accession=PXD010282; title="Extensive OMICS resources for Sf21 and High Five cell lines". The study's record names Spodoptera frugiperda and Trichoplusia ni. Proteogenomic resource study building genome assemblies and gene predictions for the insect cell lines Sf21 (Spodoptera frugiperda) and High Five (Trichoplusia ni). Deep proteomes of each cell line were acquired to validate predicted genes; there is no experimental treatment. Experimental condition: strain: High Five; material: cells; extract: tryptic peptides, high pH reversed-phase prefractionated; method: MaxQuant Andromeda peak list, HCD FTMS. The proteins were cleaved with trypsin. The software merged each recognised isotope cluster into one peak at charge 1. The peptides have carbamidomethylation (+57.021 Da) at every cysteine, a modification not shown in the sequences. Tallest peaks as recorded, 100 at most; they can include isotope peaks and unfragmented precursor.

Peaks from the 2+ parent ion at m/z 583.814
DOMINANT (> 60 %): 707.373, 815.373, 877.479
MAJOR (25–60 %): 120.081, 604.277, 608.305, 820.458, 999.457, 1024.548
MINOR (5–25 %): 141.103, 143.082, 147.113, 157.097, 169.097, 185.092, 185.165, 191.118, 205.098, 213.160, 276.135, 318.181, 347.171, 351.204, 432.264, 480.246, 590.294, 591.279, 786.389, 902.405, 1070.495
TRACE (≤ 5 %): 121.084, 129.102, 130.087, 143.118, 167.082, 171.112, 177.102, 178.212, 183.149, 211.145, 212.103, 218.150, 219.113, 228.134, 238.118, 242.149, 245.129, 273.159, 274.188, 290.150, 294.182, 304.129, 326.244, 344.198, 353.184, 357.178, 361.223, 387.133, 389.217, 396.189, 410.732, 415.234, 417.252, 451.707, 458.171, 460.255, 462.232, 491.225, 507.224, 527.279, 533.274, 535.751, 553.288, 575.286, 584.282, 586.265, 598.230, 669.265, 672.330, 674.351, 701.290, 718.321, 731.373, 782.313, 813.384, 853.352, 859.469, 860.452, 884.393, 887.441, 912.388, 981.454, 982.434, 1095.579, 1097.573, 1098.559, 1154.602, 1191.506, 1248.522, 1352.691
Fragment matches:
- 120.081: immonium F
- 121.084: immonium F isotope
- 129.102: y1-H2O
- 130.087: y1-NH3
- 143.082: b2
- 143.118: int GL-CO
- 147.113: y1
- 171.112: int GL
- 177.102: int FG-CO
- 185.165: int LV-CO
- 191.118: int AF-CO
- 205.098: int FG
- 213.160: int LV
- 219.113: int AF
- 228.134: int VQ
- 276.135: int AFG
- 290.150: b3
- 294.182: y2
- 318.181: int FGL
- 347.171: b4
- 351.204: y3
- 357.178: int VQE
- 389.217: int AFGL
- 410.732: y7^2
- 417.252: int FGLV
- 432.264: a5
- 460.255: b5
- 462.232: y4-H2O
- 480.246: y4
- 590.294: y5-H2O
- 591.279: y5-NH3
- 608.305: y5
- 707.373: y6
- 820.458: y7
- 859.469: y8-H2O
- 860.452: y8-NH3
- 877.479: y8
- 1024.548: y9
- 1095.579: y10
Call: AAFGLVQEGFK
Estimated confidence: 99%
Modifications: none
Molecular formula: C55H83N13O15
Share of listed intensity explained: 59%
Cleavages seen: 10 of 10
Neutral mass: 1165.613 Da
Stretches of unproven order: none